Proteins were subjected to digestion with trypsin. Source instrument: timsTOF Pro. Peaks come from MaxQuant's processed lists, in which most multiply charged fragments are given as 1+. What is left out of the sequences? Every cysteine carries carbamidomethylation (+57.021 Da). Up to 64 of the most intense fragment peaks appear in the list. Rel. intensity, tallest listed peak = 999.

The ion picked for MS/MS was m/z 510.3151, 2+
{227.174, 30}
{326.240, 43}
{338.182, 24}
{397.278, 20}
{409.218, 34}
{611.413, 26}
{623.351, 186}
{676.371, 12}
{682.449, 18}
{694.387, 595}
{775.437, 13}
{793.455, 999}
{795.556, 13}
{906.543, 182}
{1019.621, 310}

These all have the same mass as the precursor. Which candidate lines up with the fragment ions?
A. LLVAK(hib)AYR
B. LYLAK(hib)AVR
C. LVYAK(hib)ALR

Candidate A.

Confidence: good, 90%
Fragment ions: 793.455 y6, 694.387 y5, 1019.621 parent, 623.351 y4, 906.543 y7, 326.240 b3, 409.218 y3, 227.174 b2, 611.413 b5, 338.182 y2, 397.278 b4, 682.449 b6